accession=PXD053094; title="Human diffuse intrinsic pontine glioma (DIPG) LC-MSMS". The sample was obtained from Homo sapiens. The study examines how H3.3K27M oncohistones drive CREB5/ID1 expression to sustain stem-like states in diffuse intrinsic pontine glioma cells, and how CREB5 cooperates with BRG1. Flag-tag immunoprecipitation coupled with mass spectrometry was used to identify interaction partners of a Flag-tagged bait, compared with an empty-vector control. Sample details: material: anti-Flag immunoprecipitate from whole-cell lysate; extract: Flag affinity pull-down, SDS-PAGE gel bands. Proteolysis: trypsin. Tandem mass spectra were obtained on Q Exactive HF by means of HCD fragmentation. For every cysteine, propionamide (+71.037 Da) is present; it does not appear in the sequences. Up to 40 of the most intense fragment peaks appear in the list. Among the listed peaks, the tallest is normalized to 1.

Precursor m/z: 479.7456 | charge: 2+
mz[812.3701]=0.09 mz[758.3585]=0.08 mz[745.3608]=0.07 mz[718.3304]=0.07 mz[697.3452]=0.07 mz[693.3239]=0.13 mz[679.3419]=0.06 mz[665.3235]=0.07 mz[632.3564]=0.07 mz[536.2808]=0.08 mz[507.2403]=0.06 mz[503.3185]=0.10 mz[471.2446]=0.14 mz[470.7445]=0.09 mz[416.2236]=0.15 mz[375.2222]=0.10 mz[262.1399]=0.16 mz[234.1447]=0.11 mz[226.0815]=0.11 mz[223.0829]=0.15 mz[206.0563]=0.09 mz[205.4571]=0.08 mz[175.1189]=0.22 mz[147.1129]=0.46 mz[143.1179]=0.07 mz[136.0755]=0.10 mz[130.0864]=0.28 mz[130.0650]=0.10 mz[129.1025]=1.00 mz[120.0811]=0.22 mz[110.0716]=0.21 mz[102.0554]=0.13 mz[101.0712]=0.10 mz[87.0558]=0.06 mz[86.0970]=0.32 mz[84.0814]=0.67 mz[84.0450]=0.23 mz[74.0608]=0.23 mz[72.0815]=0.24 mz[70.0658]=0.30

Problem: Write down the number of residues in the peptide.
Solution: 8 residues.

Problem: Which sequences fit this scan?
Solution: [Gln->pyro-Glu]-QNTEKLDK - confident, 99%

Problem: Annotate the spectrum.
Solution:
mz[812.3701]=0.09[b7+] mz[758.3585]=0.08[?] mz[745.3608]=0.07[?] mz[718.3304]=0.07[?] mz[697.3452]=0.07[b6+] mz[693.3239]=0.13[?] mz[679.3419]=0.06[b6-H2O+] mz[665.3235]=0.07[?] mz[632.3564]=0.07[y5+] mz[536.2808]=0.08[?] mz[507.2403]=0.06[?] mz[503.3185]=0.10[y4+] mz[471.2446]=0.14[?] mz[470.7445]=0.09[parent-H2O++] mz[416.2236]=0.15[?] mz[375.2222]=0.10[y3+] mz[262.1399]=0.16[y2+] mz[234.1447]=0.11[?] mz[226.0815]=0.11[b2+] mz[223.0829]=0.15[?] mz[206.0563]=0.09[?] mz[205.4571]=0.08[?] mz[175.1189]=0.22[?] mz[147.1129]=0.46[y1+] mz[143.1179]=0.07[?] mz[136.0755]=0.10[?] mz[130.0864]=0.28[y1-NH3+] mz[130.0650]=0.10[?] mz[129.1025]=1.00[y1-H2O+] mz[120.0811]=0.22[?] mz[110.0716]=0.21[?] mz[102.0554]=0.13[imm E] mz[101.0712]=0.10[imm Q] mz[87.0558]=0.06[imm N] mz[86.0970]=0.32[imm L/I] mz[84.0814]=0.67[imm K-NH3] mz[84.0450]=0.23[a1+] mz[74.0608]=0.23[imm T] mz[72.0815]=0.24[?] mz[70.0658]=0.30[?]